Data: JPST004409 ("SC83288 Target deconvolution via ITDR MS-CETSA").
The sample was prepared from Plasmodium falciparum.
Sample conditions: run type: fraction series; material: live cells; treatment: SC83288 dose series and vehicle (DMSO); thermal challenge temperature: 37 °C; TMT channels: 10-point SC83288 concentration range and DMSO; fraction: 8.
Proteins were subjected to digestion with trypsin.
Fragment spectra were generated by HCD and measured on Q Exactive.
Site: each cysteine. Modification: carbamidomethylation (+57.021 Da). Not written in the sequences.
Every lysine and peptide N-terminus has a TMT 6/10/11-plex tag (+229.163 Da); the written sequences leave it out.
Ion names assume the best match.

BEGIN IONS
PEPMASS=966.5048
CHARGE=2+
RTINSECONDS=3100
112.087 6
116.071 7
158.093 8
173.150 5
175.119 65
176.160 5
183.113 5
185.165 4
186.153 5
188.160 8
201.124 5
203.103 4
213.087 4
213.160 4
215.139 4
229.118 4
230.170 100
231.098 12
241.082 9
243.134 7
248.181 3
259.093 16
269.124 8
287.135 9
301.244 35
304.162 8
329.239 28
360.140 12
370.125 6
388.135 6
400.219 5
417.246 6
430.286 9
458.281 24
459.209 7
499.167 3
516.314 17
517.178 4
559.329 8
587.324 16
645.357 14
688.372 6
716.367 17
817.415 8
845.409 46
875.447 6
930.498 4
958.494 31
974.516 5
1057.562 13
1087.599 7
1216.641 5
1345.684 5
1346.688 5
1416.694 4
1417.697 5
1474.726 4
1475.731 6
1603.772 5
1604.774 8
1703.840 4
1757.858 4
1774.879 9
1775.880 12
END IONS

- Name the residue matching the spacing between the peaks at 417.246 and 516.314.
  The observed gap, 99.068, agrees with the residue mass of valine (V), 99.068.

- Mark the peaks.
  {"112.087": "immonium R-NH3", "158.093": "y1-NH3", "175.119": "y1", "183.113": "int(VT-H2O)", "185.165": "int(LV-CO)", "201.124": "int(VT)", "203.103": "int(TE-CO)", "213.087": "int(TE-H2O)", "213.160": "int(LV)", "215.139": "int(EL-CO)", "229.118": "int(EV)", "230.170": "intact tag", "231.098": "int(TE)", "241.082": "int(EE-H2O)", "243.134": "int(EL)", "259.093": "int(EE)", "287.135": "y2-NH3", "301.244": "a1", "304.162": "y2", "329.239": "b1", "360.140": "int(TEE)", "370.125": "int(EEE-H2O)", "388.135": "int(EEE)", "400.219": "y3-NH3", "417.246": "y3", "430.286": "a2", "458.281": "b2", "459.209": "int(VTEE)", "516.314": "y4", "517.178": "int(EEEE)", "559.329": "a3", "587.324": "b3", "645.357": "y5", "688.372": "a4", "716.367": "b4", "817.415": "a5", "845.409": "b5", "875.447": "y7", "930.498": "a6", "958.494": "b6", "974.516": "y8", "1057.562": "b7", "1087.599": "y9", "1216.641": "y10", "1345.684": "y11", "1346.688": "y11 iso1", "1416.694": "b10", "1417.697": "b10 iso1", "1474.726": "y12", "1475.731": "y12 iso1", "1603.772": "y13", "1604.774": "y13 iso1"}

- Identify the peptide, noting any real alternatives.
  VEEEELVTEEVIER
Match confidence: 99%
Next best: none close

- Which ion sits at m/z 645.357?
  Assignment for m/z 645.357: y5, i.e. the last 5 residues (EVIER), charge 1+.

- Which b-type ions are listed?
  b1, b2, b3, b4, b5, b6, b7 and b10.

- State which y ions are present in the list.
  y1, y2, y3, y4, y5, y7, y8, y9, y10, y11, y12 and y13.